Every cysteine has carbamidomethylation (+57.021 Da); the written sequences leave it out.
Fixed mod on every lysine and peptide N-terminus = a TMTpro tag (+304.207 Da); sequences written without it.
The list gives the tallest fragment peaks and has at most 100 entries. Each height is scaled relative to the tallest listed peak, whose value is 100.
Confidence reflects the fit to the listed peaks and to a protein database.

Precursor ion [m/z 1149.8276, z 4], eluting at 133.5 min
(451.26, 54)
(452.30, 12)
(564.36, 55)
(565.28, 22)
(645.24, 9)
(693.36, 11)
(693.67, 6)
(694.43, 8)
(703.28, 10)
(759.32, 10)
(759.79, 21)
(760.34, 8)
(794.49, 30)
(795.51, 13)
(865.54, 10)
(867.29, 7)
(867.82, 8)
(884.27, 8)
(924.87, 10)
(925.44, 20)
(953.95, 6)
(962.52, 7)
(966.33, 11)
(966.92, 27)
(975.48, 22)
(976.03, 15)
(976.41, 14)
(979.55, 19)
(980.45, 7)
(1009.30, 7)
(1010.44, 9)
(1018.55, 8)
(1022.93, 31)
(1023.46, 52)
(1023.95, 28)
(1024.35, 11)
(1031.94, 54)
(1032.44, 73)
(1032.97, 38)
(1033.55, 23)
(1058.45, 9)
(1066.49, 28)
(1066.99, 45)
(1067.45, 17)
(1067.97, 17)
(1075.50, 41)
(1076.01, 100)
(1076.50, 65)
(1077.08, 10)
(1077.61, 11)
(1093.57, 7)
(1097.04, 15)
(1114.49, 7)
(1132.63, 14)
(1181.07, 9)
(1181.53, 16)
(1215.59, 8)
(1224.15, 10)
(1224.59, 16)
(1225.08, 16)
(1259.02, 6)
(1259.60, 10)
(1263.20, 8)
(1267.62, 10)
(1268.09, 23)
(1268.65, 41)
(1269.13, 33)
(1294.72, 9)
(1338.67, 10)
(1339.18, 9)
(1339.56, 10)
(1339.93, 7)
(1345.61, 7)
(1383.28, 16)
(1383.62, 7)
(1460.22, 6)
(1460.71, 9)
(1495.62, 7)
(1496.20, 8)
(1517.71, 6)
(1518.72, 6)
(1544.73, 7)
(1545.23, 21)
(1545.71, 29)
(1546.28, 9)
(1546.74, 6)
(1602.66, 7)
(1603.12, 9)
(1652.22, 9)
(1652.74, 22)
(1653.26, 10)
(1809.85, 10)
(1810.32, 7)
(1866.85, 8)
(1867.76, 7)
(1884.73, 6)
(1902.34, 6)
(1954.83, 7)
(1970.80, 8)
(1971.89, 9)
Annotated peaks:
451.26	y1+
564.36	y2+
693.36	y3+
794.49	y4+
865.54	y5+
979.55	y6+
1294.72	y9+
1224.59	y20++
1268.09	y21++
1076.50	b6+
645.24	b8++
1517.71	b10+
759.32	b10++
867.29	b12++
924.87	b13++
975.48	b14++
1032.44	b15++
1076.01	b16++
1181.07	b18++
1495.62	b24++
1545.23	b25++
1602.66	b26++
1652.22	b27++
1866.85	b31++
1902.34	b32++
962.52	y6-NH3+
1058.45	b6-H2O+
452.30	y1+ 13C
565.28	y2+ 13C
795.51	y4+ 13C
980.45	y6+ 13C
1518.72	b10+ 13C
Matches:
1) HLYNEDNVDISEDTLSPITDVNEAVDVSDLNATEIK [confident, 98%]
Mods: only the fixed ones
Calculated mass: 4595.2900 Da
Precursor error: -1.9 ppm
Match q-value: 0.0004
Organism: Homo sapiens
Residues whose order the peaks leave open: H1-D6, N7-V8, D9-I10, S11-E12, P17-I18, T19-A24, S28-L30

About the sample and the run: Taxonomy: Homo sapiens. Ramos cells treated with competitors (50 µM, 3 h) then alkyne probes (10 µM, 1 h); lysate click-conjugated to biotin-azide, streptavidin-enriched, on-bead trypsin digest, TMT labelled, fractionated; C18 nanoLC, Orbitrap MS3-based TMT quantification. The protease used was trypsin. Fragmentation used: CID. MS2 resolution: low (0.5 m/z tolerance).